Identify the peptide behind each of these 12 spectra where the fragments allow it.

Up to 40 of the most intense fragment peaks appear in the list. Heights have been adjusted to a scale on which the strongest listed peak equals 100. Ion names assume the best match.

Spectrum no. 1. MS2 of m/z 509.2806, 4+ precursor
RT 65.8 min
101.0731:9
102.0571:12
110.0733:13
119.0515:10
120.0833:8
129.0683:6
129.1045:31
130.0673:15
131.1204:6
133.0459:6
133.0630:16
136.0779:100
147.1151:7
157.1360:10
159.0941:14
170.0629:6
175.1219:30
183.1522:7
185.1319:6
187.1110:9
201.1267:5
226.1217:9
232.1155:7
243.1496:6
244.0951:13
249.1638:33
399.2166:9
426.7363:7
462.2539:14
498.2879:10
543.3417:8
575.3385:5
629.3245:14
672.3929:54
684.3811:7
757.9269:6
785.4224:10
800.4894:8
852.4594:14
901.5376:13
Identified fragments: imm Q 101.0731, imm E 102.0571, imm Y 136.0779, imm W 159.0941, y1+ 175.1219, int DQ 244.0951, y3+ 462.2539, y4+ 575.3385, y5+ 672.3929, y12++ 757.9269, y6+ 800.4894, y7+ 901.5376
Match: KYIDQELN(deam)KTKPIWTR - 40% or KYIDQ(deam)ELNKTKPIWTR - 35% or KYIDQELNKTKPIWTR selected as M+1 - 10%
Protein's organism: Homo sapiens; Observed mass: 2033.093 Da

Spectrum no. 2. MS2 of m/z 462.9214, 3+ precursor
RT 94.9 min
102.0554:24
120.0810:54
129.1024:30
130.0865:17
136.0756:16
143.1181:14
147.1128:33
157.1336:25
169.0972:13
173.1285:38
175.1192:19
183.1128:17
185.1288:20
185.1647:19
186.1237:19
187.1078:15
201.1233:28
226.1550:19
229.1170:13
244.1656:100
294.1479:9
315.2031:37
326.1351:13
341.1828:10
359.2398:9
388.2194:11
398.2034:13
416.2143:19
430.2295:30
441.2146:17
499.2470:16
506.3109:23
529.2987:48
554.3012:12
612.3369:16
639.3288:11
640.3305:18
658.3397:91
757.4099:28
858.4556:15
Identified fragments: imm E 102.0554, y1-H2O+ 129.1024, y1-NH3+ 130.0865, y1+ 147.1128, a2+ 157.1336, int AP 169.0972, int TV-CO 173.1285, int TV-H2O 183.1128, b2+ 185.1288, int TV 201.1233, y2-H2O+ 226.1550, int VE 229.1170, y2+ 244.1656, y3+ 315.2031, b4-H2O+ 341.1828, a5+ 388.2194, b5-H2O+ 398.2034, b5+ 416.2143, y4+ 430.2295, b6+ 529.2987, b7-H2O+ 612.3369, y6-H2O+ 640.3305, y6+ 658.3397, y7+ 757.4099, b9+ 858.4556
Match: IASSGLTVEVDAPK - 99%
PTMs: none; Calculated mass: 1385.7402 Da; Protein's organism: Homo sapiens; Observed mass: 1385.742 Da

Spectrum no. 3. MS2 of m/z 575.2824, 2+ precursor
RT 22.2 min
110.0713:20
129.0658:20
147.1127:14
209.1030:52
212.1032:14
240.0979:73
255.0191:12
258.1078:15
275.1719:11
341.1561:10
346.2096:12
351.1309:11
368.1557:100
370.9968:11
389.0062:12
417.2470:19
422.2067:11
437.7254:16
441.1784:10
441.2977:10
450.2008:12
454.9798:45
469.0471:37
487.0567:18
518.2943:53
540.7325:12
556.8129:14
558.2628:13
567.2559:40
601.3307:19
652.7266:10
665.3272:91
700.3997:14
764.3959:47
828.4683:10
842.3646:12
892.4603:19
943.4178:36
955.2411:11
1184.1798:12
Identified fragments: y1+ 147.1127, b2-H2O+ 240.0979, b2+ 258.1078, y2+ 275.1719, y3+ 346.2096, b3-H2O+ 368.1557, y4+ 417.2470, y8-H2O++ 437.7254, y5+ 518.2943, y6-CH4SO+ 601.3307, y6+ 665.3272, y7-CH4SO+ 700.3997, y7+ 764.3959, y8+ 892.4603
Match: EQQVM(ox)TAAQK - 99%
PTMs: oxidation on M5; Calculated mass: 1148.5496 Da; Protein's organism: Homo sapiens; Observed mass: 1148.550 Da

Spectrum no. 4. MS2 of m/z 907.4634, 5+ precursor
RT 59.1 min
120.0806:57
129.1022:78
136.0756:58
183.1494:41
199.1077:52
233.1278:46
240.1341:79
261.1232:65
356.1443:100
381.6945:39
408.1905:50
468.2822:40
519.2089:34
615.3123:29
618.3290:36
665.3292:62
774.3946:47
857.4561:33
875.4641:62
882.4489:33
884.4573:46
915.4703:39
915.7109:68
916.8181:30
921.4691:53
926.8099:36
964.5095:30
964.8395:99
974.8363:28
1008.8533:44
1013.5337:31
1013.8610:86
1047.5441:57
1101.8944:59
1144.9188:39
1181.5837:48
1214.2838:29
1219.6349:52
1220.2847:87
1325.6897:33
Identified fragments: imm F 120.0806, imm Y 136.0756, b2-H2O+ 240.1341, int PEE 356.1443, b6++ 381.6945, int PYF 408.1905, int PEEY 519.2089, int PYFPI 618.3290, b5+ 665.3292, b7-H2O+ 857.4561, b7+ 875.4641, y24+++ 926.8099, y25+++ 964.5095, y25+++ isotope 964.8395, y26+++ 1013.5337, y26+++ isotope 1013.8610, y23++ 1325.6897
Match: EKPYFPIPEEYTFIQNVPLEDRVRGPKGPEEKKDC(cam)EVV selected as M+1 - 60%
Observed mass: 4532.281 Da (M+1 peak)

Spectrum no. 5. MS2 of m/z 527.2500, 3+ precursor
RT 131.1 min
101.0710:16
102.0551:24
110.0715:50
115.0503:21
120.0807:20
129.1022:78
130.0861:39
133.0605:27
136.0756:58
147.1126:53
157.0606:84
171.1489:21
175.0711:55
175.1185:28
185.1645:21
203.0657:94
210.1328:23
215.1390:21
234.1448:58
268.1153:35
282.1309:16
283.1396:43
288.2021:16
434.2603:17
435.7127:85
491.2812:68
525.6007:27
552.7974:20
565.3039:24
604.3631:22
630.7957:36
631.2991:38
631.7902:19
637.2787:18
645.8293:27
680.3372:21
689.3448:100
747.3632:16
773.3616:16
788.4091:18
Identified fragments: imm E 102.0551, y1-H2O+ 129.1022, y1-NH3+ 130.0861, y1+ 147.1126, a2+ 175.0711, b2+ 203.0657, y2+ 234.1448, y4+ 434.2603, y5+ 491.2812, y10++ 552.7974, y6+ 604.3631, y12++ 645.8293, y13-H2O++ 680.3372, y13++ 689.3448
Match: SDSGENKEEIGSLSK - 90%
PTMs: none; Calculated mass: 1578.7373 Da; Protein's organism: Homo sapiens; Observed mass: 1578.728 Da

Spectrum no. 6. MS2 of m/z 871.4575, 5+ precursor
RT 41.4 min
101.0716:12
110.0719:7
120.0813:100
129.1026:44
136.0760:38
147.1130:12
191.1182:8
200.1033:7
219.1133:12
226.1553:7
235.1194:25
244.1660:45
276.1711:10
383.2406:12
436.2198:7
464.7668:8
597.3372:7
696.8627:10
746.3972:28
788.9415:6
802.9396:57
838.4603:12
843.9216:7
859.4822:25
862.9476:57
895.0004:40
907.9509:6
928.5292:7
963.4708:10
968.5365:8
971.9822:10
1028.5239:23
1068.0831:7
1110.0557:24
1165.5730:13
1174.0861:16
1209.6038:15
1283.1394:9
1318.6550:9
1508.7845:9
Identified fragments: imm Q 101.0716, imm H 110.0719, imm F 120.0813, imm Y 136.0760, int AF-CO 191.1182, int AQ 200.1033, int AF 219.1133, b2+ 276.1711, b12++ 696.8627, b13++ 746.3972, b14++ 802.9396, y14++ 843.9216, b15++ 859.4822, b16++ 895.0004, y15++ 907.9509, y16-NH3++ 963.4708, b17++ 968.5365, y16++ 971.9822, y17++ 1028.5239, b19++ 1068.0831, y18++ 1110.0557, y19-NH3++ 1165.5730, y19++ 1174.0861, y20++ 1209.6038, y21++ 1283.1394, y22++ 1318.6550, y13-H2O+ 1508.7845
Match: FKDLGEENFKALVLIAFAQYLQQC(cam)PFEDHVKLVNEVT - 90%
PTMs: carbamidomethylation on C24; Calculated mass: 4352.2191 Da; Protein's organism: Homo sapiens; Observed mass: 4352.251 Da

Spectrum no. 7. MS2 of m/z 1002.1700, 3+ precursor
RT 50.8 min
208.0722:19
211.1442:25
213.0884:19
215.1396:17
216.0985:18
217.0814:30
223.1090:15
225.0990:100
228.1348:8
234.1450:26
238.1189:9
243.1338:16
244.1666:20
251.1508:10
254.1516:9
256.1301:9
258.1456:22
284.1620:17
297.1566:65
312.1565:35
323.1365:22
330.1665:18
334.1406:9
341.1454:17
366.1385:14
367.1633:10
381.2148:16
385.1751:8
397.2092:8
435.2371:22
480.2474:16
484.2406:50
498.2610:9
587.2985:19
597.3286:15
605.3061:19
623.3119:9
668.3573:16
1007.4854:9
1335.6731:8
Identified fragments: b2+ 225.0990, y2+ 234.1450, int PAS-H2O 238.1189, int PAS 256.1301, int PAQ 297.1566, b6++ 312.1565, int SEI 330.1665, int FDA 334.1406, int PASE 385.1751, y3+ 397.2092, b4+ 435.2371, y4+ 484.2406, int PASEI 498.2610, y5+ 597.3286, b6-H2O+ 605.3061, b6+ 623.3119, y6+ 668.3573, b10+ 1007.4854, b13+ 1335.6731
Match: SHPLSTPASEINTPAQISELFDAISYSK selected as M+1 - 65% or SHPLSTPASEINTPAQ(deam)ISELFDAISYSK - 15%
The extra dalton could be deamidation or an isotope peak.
Protein's organism: Homo sapiens; Observed mass: 3003.488 Da (M+1 peak)

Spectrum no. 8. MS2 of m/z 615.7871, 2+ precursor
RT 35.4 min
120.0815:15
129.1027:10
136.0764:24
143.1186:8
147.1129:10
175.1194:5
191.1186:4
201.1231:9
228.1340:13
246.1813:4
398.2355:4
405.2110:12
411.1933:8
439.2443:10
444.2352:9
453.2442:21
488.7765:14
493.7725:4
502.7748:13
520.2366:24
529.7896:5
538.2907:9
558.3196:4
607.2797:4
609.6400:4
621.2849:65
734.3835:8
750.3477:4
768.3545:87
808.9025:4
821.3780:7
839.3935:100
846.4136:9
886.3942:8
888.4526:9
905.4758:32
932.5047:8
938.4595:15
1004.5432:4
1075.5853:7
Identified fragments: imm F 120.0815, imm Y 136.0764, y1+ 175.1194, y3+ 405.2110, y7-H2O++ 411.1933, y4+ 520.2366, precursor-NH3++ 607.2797, y5+ 621.2849, y6-H2O+ 750.3477, y6+ 768.3545, y7-H2O+ 821.3780, y7+ 839.3935, y8+ 938.4595
Match: (ac)-SYVAFTDTER - 99%
PTMs: acetylation on the N-terminus; Calculated mass: 1229.5564 Da; Observed mass: 1229.560 Da

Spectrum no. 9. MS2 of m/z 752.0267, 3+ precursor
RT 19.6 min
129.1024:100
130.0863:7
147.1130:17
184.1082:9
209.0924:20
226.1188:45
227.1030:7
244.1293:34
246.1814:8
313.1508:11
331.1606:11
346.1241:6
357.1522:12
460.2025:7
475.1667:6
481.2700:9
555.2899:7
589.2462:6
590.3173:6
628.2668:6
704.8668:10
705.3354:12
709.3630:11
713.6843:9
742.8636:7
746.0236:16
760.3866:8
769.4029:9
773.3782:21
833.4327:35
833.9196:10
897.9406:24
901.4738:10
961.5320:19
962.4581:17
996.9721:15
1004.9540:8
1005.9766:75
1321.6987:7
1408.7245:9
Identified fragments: y1-H2O+ 129.1024, y1-NH3+ 130.0863, y1+ 147.1130, b2-H2O+ 226.1188, b2-NH3+ 227.1030, b2+ 244.1293, y2+ 246.1814, b3-H2O+ 313.1508, b3+ 331.1606, int SEE 346.1241, b4+ 460.2025, int SEEE 475.1667, y8++ 481.2700, b5+ 589.2462, y5+ 590.3173, y13++ 704.8668, y6+ 705.3354, y19+++ 713.6843, precursor-H2O+++ 746.0236, y14-NH3++ 760.3866, y7+ 833.4327, y16++ 897.9406, y8+ 961.5320, y17++ 962.4581, y18-H2O++ 996.9721, b18++ 1004.9540, y18++ 1005.9766, y12+ 1321.6987, y13+ 1408.7245
Match: DKSEEEQSSSSVKKDETNVK - 99%
PTMs: none; Calculated mass: 2253.0608 Da; Protein's organism: Homo sapiens; Observed mass: 2253.058 Da

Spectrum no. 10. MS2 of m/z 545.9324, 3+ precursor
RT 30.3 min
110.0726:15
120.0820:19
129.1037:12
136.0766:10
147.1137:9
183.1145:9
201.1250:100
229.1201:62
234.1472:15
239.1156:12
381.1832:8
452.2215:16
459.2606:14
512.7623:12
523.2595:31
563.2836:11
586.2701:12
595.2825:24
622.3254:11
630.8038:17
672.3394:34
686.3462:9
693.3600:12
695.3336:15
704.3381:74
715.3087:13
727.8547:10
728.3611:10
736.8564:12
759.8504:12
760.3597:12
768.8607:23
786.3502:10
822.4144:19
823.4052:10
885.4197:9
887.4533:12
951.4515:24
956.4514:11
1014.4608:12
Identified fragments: imm H 110.0726, imm F 120.0820, y1-H2O+ 129.1037, y1+ 147.1137, a2+ 201.1250, b2+ 229.1201, y2+ 234.1472, int TH 239.1156, y3+ 381.1832, y4+ 452.2215, y5-CH4SO+ 459.2606, y5+ 523.2595, y11-CH4SO++ 563.2836, y11++ 595.2825, y6+ 622.3254, y12++ 630.8038, y13-CH4SO++ 672.3394, y7+ 693.3600, y13-H2O++ 695.3336, y13++ 704.3381, y14-CH4SO++ 736.8564, y14-H2O++ 759.8504, y14++ 768.8607, y8+ 822.4144, y9-CH4SO+ 887.4533, y9+ 951.4515, b9+ 1014.4608
Match: VEFATHEEAVAAM(ox)SK - 99%
PTMs: oxidation on M13; Calculated mass: 1634.7610 Da; Protein's organism: Homo sapiens; Observed mass: 1634.775 Da

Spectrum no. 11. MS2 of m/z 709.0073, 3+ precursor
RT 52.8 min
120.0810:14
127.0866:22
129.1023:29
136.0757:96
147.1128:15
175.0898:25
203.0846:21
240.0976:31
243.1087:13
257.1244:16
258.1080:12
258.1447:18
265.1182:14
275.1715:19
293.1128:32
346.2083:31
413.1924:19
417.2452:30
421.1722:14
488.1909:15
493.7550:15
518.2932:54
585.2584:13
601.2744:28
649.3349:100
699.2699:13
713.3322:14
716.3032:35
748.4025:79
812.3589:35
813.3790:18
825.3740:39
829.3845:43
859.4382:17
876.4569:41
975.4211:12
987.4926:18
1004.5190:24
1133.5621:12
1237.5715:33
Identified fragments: y1-H2O+ 129.1023, imm Y 136.0757, y1+ 147.1128, int EQ-H2O 240.0976, int NQ 243.1087, int QQ 257.1244, int EQ 258.1080, y2-NH3+ 258.1447, int YE-CO 265.1182, y2+ 275.1715, int YE 293.1128, y3+ 346.2083, y4+ 417.2452, int YEQ 421.1722, b4+ 488.1909, y9-H2O++ 493.7550, y5+ 518.2932, b5+ 601.2744, y6+ 649.3349, b6-NH3+ 699.2699, b6+ 716.3032, y7+ 748.4025, b7-NH3+ 812.3589, b7+ 829.3845, y8-NH3+ 859.4382, y8+ 876.4569, b8-NH3+ 975.4211, y9-NH3+ 987.4926, y9+ 1004.5190, y10+ 1133.5621
Match: MNQNLDIYEQQVMTAAQK - 99%
PTMs: none; Calculated mass: 2123.9980 Da; Protein's organism: Homo sapiens; Observed mass: 2124.000 Da

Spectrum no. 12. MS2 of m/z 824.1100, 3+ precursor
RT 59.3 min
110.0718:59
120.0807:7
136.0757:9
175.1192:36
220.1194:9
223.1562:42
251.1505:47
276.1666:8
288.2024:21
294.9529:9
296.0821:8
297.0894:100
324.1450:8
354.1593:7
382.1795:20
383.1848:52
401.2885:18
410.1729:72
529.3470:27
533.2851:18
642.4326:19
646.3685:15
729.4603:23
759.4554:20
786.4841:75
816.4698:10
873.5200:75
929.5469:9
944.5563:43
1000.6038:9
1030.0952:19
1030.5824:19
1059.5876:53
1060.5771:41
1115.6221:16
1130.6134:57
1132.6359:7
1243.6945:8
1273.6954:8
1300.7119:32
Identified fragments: imm H 110.0718, y1+ 175.1192, int HI-CO 223.1562, int HI 251.1505, y2+ 288.2024, a3+ 383.1848, y3+ 401.2885, y4+ 529.3470, int PVAGHA 533.2851, y5+ 642.4326, y6+ 729.4603, y7+ 786.4841, y8+ 873.5200, y9+ 944.5563, y21++ 1030.0952, y10+ 1059.5876, y11+ 1130.6134, y12+ 1243.6945, y13+ 1300.7119
Match: C(cam)HIPVAGHALLGLADASGSIQLLR selected as M+1 - 90%
PTMs: carbamidomethylation on C1; Calculated mass: 2468.3322 Da; Protein's organism: Homo sapiens; Observed mass: 2469.308 Da (M+1 peak)

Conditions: The sample derives from Homo sapiens. MS2 fragmentation method: HCD.